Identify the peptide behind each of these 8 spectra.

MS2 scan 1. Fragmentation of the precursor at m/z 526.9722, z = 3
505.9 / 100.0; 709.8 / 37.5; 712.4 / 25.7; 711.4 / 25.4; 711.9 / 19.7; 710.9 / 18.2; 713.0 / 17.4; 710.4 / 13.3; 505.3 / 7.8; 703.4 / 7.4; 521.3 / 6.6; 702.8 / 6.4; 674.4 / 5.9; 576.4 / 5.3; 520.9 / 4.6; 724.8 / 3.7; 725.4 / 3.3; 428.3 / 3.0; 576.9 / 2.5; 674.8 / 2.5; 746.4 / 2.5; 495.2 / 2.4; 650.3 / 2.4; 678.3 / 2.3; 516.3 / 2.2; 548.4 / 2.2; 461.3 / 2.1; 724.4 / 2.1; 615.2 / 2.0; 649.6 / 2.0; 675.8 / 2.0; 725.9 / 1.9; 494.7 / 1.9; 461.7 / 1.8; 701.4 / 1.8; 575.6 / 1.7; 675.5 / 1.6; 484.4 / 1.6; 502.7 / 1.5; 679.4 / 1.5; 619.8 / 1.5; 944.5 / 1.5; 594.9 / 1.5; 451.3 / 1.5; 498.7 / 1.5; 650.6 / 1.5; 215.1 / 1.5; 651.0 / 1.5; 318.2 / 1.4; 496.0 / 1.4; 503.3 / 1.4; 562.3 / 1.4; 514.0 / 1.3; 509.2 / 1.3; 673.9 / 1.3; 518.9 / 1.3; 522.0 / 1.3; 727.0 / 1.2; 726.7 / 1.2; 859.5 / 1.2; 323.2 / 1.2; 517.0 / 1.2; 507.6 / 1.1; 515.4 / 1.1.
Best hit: [TMTpro]-SSRAGLQFPVGR - fairly confident
Modified residues: a TMTpro tag on the N-terminus
Error: -0.9 ppm
Order taken from the database: S1-L6, Q7-F8, P9-V10
Annotation:
703.4 → y6
702.8 → b11^2
674.4 → b10^2
576.4 → b8^2
428.3 → y4
746.4 → b5-NH3
461.3 → b2-H2O

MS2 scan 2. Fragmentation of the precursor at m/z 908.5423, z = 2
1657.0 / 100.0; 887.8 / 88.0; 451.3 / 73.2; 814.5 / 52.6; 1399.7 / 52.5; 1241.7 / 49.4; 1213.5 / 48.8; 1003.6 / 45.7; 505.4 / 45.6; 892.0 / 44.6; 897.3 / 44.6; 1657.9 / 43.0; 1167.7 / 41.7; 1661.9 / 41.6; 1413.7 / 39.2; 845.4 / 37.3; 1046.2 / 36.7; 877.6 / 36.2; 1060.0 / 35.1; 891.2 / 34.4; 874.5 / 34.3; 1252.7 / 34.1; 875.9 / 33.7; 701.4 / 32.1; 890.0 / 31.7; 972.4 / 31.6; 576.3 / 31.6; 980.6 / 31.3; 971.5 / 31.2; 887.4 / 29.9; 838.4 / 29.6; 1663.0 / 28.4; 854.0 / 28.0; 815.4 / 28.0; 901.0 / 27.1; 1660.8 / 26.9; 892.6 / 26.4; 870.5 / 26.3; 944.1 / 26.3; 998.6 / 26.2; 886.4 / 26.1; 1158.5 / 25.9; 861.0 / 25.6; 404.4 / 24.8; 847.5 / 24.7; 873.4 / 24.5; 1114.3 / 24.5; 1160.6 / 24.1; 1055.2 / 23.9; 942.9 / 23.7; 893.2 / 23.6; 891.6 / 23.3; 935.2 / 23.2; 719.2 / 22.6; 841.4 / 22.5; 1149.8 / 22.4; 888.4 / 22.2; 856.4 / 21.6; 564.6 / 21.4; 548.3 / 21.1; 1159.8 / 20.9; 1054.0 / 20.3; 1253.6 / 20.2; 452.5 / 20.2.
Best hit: [TMTpro]-VTAPDVDLHLK[TMTpro] - fairly confident
Modified residues: a TMTpro tag on the N-terminus and a TMTpro tag on K11
Error: -2.8 ppm
Source protein: Neuroblast differentiation-associated protein AHNAK (AHNAK, Q09666)
Residues: 4916-4926
Organism: Homo sapiens
Order taken from the database: P4-V6
Annotation:
451.3 → y1
814.5 → y4
505.4 → b2
1252.7 → b9
701.4 → y3
576.3 → b3
887.4 → b6
815.4 → y4 iso1
404.4 → b1
564.6 → y2
548.3 → a3
1253.6 → b9 iso1
452.5 → y1 iso1

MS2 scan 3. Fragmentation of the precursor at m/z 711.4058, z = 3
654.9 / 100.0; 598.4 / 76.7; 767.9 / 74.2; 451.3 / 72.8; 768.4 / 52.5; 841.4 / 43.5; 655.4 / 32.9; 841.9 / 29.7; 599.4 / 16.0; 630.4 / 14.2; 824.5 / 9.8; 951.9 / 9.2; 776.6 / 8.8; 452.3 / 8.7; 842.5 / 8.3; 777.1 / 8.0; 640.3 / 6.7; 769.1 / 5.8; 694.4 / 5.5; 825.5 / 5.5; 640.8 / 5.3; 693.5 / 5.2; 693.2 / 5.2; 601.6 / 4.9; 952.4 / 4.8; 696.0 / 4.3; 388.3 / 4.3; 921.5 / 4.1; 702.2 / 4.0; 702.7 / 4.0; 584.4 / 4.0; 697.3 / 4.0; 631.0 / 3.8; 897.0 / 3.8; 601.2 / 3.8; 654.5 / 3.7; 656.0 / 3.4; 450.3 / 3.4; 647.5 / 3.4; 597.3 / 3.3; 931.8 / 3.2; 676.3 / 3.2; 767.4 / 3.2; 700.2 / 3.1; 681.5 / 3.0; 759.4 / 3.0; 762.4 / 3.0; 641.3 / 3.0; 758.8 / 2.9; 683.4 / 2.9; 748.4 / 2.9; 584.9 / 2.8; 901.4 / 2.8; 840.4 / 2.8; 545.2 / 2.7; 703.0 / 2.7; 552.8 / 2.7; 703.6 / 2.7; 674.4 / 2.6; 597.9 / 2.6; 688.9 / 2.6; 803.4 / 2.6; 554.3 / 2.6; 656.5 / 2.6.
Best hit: [TMTpro]-GYDAPLC[Carbamidomethyl]NLLLFK[TMTpro] - fairly confident
Modified residues: a TMTpro tag on the N-terminus, carbamidomethylation on C7 and a TMTpro tag on K13
Error: -1.9 ppm
Source protein: Long-chain-fatty-acid--CoA ligase 4 (ACSL4, O60488)
Residues: 414-426
Organism: Homo sapiens
Order taken from the database: G1-D3, A4-L6, C7-L9
Annotation:
654.9 → b9^2
598.4 → y2
767.9 → b11^2
451.3 → y1
841.4 → b12^2
599.4 → y2 iso1
824.5 → y4
452.3 → y1 iso1
640.3 → b3
825.5 → y4 iso1
921.5 → b6

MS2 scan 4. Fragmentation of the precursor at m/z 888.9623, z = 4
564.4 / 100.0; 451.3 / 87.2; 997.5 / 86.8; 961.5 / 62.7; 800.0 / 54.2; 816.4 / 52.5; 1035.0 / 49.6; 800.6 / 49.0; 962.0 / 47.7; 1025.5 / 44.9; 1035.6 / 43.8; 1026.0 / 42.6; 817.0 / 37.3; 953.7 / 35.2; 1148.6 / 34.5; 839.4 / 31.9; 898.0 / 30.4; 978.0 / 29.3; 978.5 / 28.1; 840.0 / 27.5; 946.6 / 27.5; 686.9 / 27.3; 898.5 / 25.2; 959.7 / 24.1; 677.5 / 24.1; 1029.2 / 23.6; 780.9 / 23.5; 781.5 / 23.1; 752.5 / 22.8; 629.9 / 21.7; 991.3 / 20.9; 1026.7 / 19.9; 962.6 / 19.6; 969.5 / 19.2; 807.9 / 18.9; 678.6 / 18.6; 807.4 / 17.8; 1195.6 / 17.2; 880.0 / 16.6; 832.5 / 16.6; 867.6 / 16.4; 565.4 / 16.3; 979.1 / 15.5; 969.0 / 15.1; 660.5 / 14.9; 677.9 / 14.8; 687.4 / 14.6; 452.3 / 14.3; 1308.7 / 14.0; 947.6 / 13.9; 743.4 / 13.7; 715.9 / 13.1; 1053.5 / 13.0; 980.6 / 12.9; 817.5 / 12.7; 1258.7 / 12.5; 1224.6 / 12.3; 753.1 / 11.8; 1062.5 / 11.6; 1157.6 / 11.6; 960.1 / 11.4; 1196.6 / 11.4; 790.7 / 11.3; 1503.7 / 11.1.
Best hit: [TMTpro]-LLEGDGGPNTGGMGAYC[Carbamidomethyl]PAPQVSNDLLLK[TMTpro] - confident
Modified residues: a TMTpro tag on the N-terminus, carbamidomethylation on C17 and a TMTpro tag on K29
Error: -1.4 ppm
Source protein: Trifunctional purine biosynthetic protein adenosine-3 (GART, P22102)
Residues: 221-249
Organism: Homo sapiens
Order taken from the database: L1-E3, G4-D5, P8-N9, G11-M13, P18-A19, P20-V22, S23-D25
Annotation:
564.4 → y2
451.3 → y1
997.5 → y15^2
961.5 → y14^2
800.0 → y12^2
816.4 → b15^2
1025.5 → y16^2
898.0 → b16^2
978.0 → b17^2
946.6 → b7
677.5 → y3
780.9 → b14^2
807.4 → b15-H2O^2
880.0 → y13^2
832.5 → b5
565.4 → y2 iso1
969.0 → b17-H2O^2
660.5 → b3
452.3 → y1 iso1
947.6 → b7 iso1
715.9 → y10^2
1258.7 → b10
1224.6 → b22^2
1157.6 → b9
790.7 → y4
1503.7 → b13

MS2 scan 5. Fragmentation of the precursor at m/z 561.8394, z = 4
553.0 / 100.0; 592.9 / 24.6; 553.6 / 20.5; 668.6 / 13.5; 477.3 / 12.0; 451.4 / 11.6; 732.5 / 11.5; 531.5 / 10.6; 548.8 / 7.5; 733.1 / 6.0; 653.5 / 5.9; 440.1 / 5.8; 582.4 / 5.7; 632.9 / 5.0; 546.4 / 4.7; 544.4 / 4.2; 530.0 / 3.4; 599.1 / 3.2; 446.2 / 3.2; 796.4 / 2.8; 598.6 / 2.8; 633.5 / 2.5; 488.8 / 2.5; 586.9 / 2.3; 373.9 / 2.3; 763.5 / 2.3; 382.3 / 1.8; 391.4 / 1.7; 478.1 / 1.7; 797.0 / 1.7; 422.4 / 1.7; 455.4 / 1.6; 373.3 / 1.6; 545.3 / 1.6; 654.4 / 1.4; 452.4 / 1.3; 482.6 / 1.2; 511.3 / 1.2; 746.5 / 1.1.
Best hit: [TMTpro]-ESK[TMTpro]PLTAQQTTK[TMTpro] - confident
Modified residues: a TMTpro tag on the N-terminus, a TMTpro tag on K3 and a TMTpro tag on K12
Error: -1.0 ppm
Source protein: Fibronectin (FN1, P02751)
Residues: 985-996
Organism: Homo sapiens
Order taken from the database: E1-K3, P4-L5
Annotation:
668.6 → b7^2
477.3 → b3^2
451.4 → y1
732.5 → b8^2
653.5 → y3
582.4 → b5^2
632.9 → b6^2
763.5 → y4-H2O
654.4 → y3 iso1
452.4 → y1 iso1

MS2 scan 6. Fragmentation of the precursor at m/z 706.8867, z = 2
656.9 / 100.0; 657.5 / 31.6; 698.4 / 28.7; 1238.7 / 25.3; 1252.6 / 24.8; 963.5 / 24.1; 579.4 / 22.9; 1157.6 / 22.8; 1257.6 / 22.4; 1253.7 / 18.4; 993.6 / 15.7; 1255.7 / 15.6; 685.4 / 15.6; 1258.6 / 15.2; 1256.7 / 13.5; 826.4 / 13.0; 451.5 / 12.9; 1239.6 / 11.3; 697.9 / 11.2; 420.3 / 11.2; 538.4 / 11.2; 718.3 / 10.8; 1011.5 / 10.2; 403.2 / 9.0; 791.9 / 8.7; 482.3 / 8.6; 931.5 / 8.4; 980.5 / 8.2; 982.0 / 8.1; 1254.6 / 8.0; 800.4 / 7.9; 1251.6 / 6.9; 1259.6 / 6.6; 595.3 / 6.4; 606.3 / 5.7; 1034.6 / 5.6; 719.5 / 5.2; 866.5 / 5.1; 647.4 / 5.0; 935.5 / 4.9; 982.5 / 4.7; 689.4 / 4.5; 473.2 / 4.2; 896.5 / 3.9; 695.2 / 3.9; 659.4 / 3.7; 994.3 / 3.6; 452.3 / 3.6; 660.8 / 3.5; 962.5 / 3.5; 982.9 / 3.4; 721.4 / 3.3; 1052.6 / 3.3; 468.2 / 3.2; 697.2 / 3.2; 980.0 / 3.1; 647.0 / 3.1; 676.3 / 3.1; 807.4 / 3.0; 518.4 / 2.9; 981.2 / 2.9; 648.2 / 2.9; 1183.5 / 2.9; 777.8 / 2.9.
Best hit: [TMTpro]-DSVLFSVADR - fairly confident
Modified residues: a TMTpro tag on the N-terminus
Error: -3.1 ppm
Source protein: Microtubule-actin cross-linking factor 1, isoforms 1/2/3/4/5 (MACF1, Q9UPN3)
Residues: 1006-1015
Organism: Homo sapiens
Order taken from the database: S2-V3, L4-F5, S6-V7, A8-D9
Annotation:
1238.7 → b9
993.6 → y9
1239.6 → b9 iso1
697.9 → prec-H2O^2
420.3 → b1
606.3 → b3
1034.6 → b7-H2O
866.5 → b5
935.5 → b6-H2O
1052.6 → b7
676.3 → y6-H2O
807.4 → y7

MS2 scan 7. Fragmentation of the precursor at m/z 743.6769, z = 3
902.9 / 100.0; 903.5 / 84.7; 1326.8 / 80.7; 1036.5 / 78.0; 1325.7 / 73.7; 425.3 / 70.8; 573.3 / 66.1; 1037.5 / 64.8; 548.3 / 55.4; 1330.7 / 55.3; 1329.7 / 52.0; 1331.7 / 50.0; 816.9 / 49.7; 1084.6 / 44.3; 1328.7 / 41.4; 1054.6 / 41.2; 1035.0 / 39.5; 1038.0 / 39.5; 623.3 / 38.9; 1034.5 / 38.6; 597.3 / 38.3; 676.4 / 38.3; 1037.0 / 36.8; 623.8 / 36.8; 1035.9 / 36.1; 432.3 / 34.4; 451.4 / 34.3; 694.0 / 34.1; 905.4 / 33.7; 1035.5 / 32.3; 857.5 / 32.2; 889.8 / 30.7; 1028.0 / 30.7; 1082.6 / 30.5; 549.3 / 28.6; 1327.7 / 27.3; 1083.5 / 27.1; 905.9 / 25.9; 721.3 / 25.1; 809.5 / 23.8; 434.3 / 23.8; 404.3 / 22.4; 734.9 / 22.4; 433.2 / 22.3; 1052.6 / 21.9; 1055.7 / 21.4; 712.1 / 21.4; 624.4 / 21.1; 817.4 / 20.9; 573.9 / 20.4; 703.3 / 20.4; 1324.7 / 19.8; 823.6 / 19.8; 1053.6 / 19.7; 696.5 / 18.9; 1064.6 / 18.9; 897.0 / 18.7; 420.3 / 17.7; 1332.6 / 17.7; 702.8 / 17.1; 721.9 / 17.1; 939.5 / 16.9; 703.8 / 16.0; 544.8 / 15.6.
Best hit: [TMTpro]-DYLLC[Carbamidomethyl]DYNRDGDSYR - confident
Modified residues: a TMTpro tag on the N-terminus and carbamidomethylation on C5
Error: -1.8 ppm
Source protein: F-actin-capping protein subunit beta (CAPZB, P47756)
Residues: 58-72
Organism: Homo sapiens
Order taken from the database: Y2-L3, C5-D6, Y7-R9, G11-D12, S13-Y14
Annotation:
902.9 → b12^2
425.3 → y3
573.3 → y9^2
816.9 → b10^2
1084.6 → b6
597.3 → y5
905.4 → y14^2
1028.0 → b14^2
809.5 → b4
712.1 → y6
696.5 → b3
420.3 → b1

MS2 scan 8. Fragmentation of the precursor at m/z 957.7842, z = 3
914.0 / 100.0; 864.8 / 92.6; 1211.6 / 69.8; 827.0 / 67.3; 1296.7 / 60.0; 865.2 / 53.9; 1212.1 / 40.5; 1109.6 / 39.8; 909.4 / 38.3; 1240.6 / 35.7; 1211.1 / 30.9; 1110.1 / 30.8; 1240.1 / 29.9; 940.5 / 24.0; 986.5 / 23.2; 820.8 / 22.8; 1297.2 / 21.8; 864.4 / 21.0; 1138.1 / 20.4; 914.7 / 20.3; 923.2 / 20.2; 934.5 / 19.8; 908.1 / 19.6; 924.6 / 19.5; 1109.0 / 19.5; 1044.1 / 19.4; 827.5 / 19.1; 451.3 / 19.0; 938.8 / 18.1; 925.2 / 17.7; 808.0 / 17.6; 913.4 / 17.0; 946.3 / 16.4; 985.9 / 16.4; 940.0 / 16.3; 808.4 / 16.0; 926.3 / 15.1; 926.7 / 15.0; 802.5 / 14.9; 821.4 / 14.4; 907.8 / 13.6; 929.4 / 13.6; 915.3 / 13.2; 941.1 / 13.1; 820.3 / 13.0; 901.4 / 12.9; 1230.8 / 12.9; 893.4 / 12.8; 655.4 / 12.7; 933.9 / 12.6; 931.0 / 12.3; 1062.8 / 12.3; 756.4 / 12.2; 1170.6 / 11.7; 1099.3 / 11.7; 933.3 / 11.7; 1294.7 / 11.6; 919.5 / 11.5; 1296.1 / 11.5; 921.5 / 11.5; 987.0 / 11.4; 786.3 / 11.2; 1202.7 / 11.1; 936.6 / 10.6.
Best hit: [TMTpro]-VEAK[TMTpro]EESEESDEDMGFGLFD - fairly confident
Modified residues: a TMTpro tag on the N-terminus and a TMTpro tag on K4
Error: +0.2 ppm
Order taken from the database: V1-E6, S7-D11, G15-F16, G17-L18, F19-D20
Annotation:
1211.1 → b16^2
1109.0 → b14^2
451.3 → y4
985.9 → b12^2
901.4 → y8
655.4 → y6
1294.7 → b6
1296.1 → b18^2
921.5 → b11^2
786.3 → y7

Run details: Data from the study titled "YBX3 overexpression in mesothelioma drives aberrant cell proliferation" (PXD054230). Biological source: Homo sapiens. Proteolysis was carried out with trypsin. Mass spectrometer: Orbitrap Fusion Lumos. Fragmentation method: CID. Fragment tolerance: 0.5 m/z.